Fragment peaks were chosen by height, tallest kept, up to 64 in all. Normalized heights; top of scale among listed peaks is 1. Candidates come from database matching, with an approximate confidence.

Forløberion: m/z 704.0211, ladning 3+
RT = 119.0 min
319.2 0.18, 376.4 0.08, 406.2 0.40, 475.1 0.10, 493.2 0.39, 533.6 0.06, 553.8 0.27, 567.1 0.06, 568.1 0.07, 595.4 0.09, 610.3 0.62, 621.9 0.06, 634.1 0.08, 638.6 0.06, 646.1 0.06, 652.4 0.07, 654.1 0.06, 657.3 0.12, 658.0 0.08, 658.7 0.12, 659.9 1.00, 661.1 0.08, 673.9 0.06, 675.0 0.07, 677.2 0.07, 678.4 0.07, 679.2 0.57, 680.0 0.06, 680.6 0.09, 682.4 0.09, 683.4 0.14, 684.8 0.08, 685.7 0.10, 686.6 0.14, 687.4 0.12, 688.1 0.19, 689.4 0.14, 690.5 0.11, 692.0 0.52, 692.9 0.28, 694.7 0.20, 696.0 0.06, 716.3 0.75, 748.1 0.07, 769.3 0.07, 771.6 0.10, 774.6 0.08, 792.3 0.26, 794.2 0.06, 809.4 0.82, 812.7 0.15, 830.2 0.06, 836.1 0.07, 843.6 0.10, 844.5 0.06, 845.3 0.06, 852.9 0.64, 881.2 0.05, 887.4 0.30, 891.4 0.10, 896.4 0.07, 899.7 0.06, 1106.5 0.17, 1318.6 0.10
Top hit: [+229.1629]-C[+57.0215]PLDDFELVLWSSGSR
Reliability: 0.99
PTMs: a TMT 6/10/11-plex tag on the N-terminus and carbamidomethylation on C1
Elemental formula: C91[13C]4H145N22[15N]O29S
Error: +0.5 ppm
Observed mass: 2109.041 Da
Residues whose order the peaks leave open: C1-P2, L3-D5, F6-E7, G14-R16
Peaks accounted for:
ion	m/z
y3	319.2
y4	406.2
y5-18	475.1
y5	493.2
b7^2	553.8
b8^2	610.3
b9^2	659.9
y6	679.2
y12-18^2	689.4
b10^2	716.3
y7	792.3
b11^2	809.4
y14^2	812.7
b5	830.2
b12^2	852.9
b13-18^2	887.4
y8	891.4
b13^2	896.4
b7	1106.5
b9	1318.6

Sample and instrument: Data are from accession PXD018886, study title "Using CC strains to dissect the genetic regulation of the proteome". The sample originates from Mus musculus. Experimental condition: material: liver; strain: Collaborative Cross inbred strains (mixed); mixed: 10 Collaborative Cross mice of both sexes plus pooled reference channel. Peptides were produced with trypsin as the protease. Tandem mass spectra were obtained on Orbitrap Fusion Lumos by means of CID fragmentation. Fragment tolerance: 0.5 m/z.